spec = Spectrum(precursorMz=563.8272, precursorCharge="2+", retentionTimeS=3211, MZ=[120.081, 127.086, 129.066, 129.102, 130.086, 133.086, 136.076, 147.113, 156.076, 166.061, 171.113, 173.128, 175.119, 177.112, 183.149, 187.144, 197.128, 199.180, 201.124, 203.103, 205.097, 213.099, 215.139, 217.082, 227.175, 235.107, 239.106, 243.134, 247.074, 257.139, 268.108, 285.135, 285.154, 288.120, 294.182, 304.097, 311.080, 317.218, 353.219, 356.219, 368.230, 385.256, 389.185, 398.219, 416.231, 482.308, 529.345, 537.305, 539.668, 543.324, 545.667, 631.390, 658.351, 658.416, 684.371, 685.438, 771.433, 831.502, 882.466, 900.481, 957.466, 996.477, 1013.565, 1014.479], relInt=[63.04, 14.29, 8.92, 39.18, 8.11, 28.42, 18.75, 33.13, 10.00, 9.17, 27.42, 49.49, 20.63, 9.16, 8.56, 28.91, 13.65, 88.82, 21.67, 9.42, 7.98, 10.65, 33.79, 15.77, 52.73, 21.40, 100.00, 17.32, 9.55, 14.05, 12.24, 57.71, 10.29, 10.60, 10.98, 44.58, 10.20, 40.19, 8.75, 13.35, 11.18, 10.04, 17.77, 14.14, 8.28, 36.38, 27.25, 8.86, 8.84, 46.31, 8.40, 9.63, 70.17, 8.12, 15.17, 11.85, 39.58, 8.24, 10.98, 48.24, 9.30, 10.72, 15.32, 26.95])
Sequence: ILEIN[+0.9840]GTPIR (very strong)
PTMs: deamidation on N5 | Calculated monoisotopic mass: 1125.6394 Da | Share of listed intensity explained: 29% | Cleavages seen: 7 of 9 | Organism: Homo sapiens | Precursor neutral mass: 1125.640 Da
Labelled peaks: 199.180 (a2), 658.351 (y6), 227.175 (b2), 900.481 (y8), 543.324 (y5), 771.433 (y7), 175.119 (y1), 1013.565 (y9), 356.219 (b3), 368.230 (y3-NH3), 882.466 (y8-H2O), 385.256 (y3)

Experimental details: The sample derives from Homo sapiens. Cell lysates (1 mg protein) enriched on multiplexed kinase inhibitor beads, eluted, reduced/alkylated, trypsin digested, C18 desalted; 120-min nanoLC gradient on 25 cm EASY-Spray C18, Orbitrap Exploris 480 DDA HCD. Experimental condition: strain: SMS-CTR; material: rhabdomyosarcoma cell line; genotype: HRAS Q61K mutant; extract: multiplexed kinase inhibitor bead enrichment. Cleavage enzyme: trypsin. MS/MS fragmentation: HCD.